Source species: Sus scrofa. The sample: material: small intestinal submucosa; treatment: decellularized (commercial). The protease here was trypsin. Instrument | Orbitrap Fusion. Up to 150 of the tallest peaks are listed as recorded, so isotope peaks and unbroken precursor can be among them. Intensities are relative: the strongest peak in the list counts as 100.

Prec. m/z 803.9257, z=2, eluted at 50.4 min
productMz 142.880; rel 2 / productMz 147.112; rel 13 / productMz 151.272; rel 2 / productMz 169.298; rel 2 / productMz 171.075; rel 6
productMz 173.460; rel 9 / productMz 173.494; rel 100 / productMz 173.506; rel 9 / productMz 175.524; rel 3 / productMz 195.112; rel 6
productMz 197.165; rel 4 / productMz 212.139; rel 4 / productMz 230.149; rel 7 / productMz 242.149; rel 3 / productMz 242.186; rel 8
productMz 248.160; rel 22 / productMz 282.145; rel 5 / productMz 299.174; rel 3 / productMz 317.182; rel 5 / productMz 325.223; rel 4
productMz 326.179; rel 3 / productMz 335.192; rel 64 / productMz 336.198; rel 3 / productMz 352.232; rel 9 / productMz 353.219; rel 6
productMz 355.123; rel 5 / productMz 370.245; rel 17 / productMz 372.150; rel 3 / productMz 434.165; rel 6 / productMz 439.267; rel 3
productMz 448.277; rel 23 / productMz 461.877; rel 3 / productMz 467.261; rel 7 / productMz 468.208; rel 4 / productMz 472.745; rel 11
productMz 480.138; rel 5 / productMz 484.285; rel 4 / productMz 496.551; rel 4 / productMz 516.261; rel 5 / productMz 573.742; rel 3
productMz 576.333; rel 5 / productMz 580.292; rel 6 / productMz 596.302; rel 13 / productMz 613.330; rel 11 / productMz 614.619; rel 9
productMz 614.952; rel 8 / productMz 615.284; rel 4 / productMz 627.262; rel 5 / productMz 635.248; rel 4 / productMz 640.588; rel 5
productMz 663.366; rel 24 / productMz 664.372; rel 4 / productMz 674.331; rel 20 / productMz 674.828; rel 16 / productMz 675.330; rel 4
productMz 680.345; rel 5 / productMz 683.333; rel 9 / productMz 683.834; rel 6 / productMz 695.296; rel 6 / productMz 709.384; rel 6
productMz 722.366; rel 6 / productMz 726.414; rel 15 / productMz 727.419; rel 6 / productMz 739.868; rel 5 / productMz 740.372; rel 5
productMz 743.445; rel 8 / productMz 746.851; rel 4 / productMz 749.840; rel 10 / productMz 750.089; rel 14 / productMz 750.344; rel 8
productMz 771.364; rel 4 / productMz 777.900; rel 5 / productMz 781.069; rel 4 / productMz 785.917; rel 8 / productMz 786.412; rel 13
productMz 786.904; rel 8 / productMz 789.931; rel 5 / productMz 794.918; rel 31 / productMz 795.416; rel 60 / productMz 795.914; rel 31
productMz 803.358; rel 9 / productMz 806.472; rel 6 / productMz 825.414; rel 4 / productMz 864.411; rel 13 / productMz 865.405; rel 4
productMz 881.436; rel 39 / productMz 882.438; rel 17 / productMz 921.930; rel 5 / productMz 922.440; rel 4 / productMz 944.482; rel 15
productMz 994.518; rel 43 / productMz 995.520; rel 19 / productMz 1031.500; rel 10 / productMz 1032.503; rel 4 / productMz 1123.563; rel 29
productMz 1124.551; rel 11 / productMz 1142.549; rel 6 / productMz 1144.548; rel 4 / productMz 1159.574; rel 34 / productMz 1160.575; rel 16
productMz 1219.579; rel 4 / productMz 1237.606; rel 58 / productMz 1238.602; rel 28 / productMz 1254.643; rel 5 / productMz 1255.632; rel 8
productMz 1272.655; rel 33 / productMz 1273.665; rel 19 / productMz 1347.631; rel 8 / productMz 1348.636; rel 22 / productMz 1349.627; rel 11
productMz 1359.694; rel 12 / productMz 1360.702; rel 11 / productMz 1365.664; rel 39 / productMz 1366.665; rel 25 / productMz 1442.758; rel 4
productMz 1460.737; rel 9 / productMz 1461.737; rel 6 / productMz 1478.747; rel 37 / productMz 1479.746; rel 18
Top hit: KLQNEIW[+31.9898]SQISTK [90%]
Modified residues: dioxidation on W7; Elemental formula: C70H115N19O24; Theoretical neutral mass: 1605.8362 Da; Precursor error: +0.4 ppm; Bond coverage: 12 of 12; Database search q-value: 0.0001; Measured neutral mass: 1605.837 Da; Residues whose order the peaks leave open: none
Ion assignments:
- 147.11: y1
- 248.16: y2
- 335.19: y3
- 448.28: y4
- 576.33: y5
- 663.37: y6
- 881.44: y7
- 994.52: y8
- 1123.56: y9
- 1237.61: y10
- 1365.66: y11
- 683.33: y11^2
- 1478.75: y12
- 242.19: b2
- 370.25: b3
- 484.29: b4
- 613.33: b5
- 726.41: b6
- 944.48: b7
- 472.75: b7^2
- 516.26: b8^2
- 1159.57: b9
- 580.29: b9^2
- 1272.66: b10
- 1359.69: b11
- 680.35: b11^2
- 1460.74: b12
- 230.15: y2-18
- 317.18: y3-18
- 864.41: y7-17
- 1348.64: y11-17
- 674.33: y11-18^2
- 352.23: b3-18
- 353.22: b3-17
- 467.26: b4-17
- 596.30: b5-17
- 709.38: b6-17
- 1142.55: b9-17
- 1254.64: b10-18
- 1255.63: b10-17
- 794.92: prec-18^2
- 795.42: prec-17^2
- 242.15: int. LQ
- 372.15: int. QNE
- 434.17: int. W[+31.9898]SQ
- 336.20: y3 13C
- 664.37: y6 13C
- 674.83: y11-18^2 13C
- 675.33: y11-18^2 13C2
- 683.83: y11^2 13C
- 727.42: b6 13C
- 795.91: prec-17^2 13C
- 882.44: y7 13C
- 995.52: y8 13C
- 1160.58: b9 13C
- 1238.60: y10 13C
- 1273.67: b10 13C
- 1360.70: b11 13C
- 1366.67: y11 13C
- 1461.74: b12 13C
- 1479.75: y12 13C